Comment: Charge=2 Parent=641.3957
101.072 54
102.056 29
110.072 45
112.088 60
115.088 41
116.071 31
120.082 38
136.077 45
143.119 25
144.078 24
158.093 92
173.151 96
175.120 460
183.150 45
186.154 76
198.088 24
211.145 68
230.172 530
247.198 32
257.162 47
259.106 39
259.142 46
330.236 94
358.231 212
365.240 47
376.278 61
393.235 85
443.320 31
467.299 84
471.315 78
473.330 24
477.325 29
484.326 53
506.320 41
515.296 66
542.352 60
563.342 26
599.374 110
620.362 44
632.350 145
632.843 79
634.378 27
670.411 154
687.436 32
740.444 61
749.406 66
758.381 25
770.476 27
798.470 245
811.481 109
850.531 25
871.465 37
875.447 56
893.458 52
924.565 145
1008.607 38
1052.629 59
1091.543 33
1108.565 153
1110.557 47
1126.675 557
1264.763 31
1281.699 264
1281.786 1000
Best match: (+229.16)-QLAGAQPLVR [99%]
Modifications: a TMT 6/10/11-plex tag on the N-terminus | Chemical formula: C54[13C]4H101N16[15N]O15 | Calculated monoisotopic mass: 1280.7768 Da | Precursor mass error: +0.1 ppm | Intensity explained: 57% | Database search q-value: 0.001
Labelled peaks:
101.072 54 imm. Q
102.056 29 n/a
110.072 45 n/a
112.088 60 imm. R-NH3
115.088 41 n/a
116.071 31 n/a
120.082 38 n/a
136.077 45 n/a
143.119 25 n/a
144.078 24 n/a
158.093 92 y1-NH3
173.151 96 n/a
175.120 460 y1
183.150 45 n/a
186.154 76 n/a
198.088 24 n/a
211.145 68 n/a
230.172 530 whole tag
247.198 32 n/a
257.162 47 y2-NH3
259.106 39 n/a
259.142 46 n/a
330.236 94 a1
358.231 212 b1
365.240 47 n/a
376.278 61 n/a
393.235 85 n/a
443.320 31 a2
467.299 84 y4-NH3
471.315 78 b2
473.330 24 n/a
477.325 29 n/a
484.326 53 y4
506.320 41 n/a
515.296 66 n/a
542.352 60 b3
563.342 26 n/a
599.374 110 b4
620.362 44 n/a
632.350 145 n/a
632.843 79 n/a
634.378 27 n/a
670.411 154 b5
687.436 32 n/a
740.444 61 y7
749.406 66 n/a
758.381 25 n/a
770.476 27 a6
798.470 245 b6
811.481 109 y8
850.531 25 n/a
871.465 37 n/a
875.447 56 n/a
893.458 52 n/a
924.565 145 y9
1008.607 38 b8
1052.629 59 n/a
1091.543 33 n/a
1108.565 153 n/a
1110.557 47 n/a
1126.675 557 n/a
1264.763 31 n/a
1281.699 264 n/a
1281.786 1000 precursor

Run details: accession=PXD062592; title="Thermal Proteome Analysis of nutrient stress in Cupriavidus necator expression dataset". Biological source: Cupriavidus necator H16. Proteolysis was carried out with trypsin. Instrument used: Q Exactive. These are deconvoluted peaks, so an ion of higher charge, the precursor included, can appear at its 1+ m/z.